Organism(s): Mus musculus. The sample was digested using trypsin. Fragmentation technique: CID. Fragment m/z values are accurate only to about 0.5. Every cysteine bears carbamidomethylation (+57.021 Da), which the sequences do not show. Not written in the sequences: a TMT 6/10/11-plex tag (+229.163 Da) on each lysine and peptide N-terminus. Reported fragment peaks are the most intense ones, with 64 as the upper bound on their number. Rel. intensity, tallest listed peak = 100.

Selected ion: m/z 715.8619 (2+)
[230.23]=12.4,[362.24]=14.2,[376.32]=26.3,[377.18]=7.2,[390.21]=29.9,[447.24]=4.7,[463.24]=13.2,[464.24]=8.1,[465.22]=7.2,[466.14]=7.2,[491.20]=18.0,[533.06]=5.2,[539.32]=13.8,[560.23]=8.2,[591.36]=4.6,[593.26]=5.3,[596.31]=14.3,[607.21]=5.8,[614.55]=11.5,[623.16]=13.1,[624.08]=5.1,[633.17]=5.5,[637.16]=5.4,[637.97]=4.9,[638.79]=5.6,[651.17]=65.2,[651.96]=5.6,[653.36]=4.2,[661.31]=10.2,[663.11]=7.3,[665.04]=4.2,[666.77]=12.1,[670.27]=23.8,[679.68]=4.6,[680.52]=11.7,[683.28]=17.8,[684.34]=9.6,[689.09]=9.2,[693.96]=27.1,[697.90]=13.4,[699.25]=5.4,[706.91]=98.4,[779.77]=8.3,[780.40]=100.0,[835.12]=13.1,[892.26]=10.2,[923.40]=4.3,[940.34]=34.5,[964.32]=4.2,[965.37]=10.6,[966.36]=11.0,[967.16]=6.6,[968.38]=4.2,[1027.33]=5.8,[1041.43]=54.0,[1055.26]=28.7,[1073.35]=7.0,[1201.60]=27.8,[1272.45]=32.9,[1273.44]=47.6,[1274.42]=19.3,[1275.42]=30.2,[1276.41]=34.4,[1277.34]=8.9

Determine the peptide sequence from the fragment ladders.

The uncharged mass of the precursor at m/z 715.8619 (2+) is 1429.709 Da.

y ladder (C-terminus first), start = water + proton (19.018):
y1 376.32: +357.30 = K(+229.16)
y2 539.32: +163.00 = Y
y3 596.31: +56.99 = G
y4 683.28: +86.97 = S
y5 780.40: +97.12 = P
y6 940.34: +159.94 = C(+57.02)
y7 1041.43: +101.09 = T
Remaining mass between the last y ion and MH+: 389.29 = C(+57.02) with the terminal +229.16

b series, reading in from the N-terminus, initial value a proton (1.007):
b1 390.21: +389.20 = C(+57.02) with the terminal +229.16
b2 491.20: +100.99 = T
b3 651.17: +159.97 = C(+57.02)
b? 892.26: +241.09 = maybe L/I + Q; order not shown
b? 1055.26: +163.00 = Y
Final b -> MH+ less water: 357.45 = K(+229.16)

Peptide match CTCPSGYK; calc. mass 1429.710 Da.

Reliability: 99%
Ion assignments: 362.24 a1; 376.32 y1; 377.18 y1 isotope; 390.21 b1; 463.24 a2; 491.20 b2; 539.32 y2; 596.31 y3; 623.16 a3; 633.17 b3-H2O; 651.17 b3; 683.28 y4; 684.34 y4 isotope; 706.91 prec-H2O^2+; 780.40 y5; 892.26 b6; 923.40 y6-NH3; 940.34 y6; 1027.33 a7; 1041.43 y7; 1055.26 b7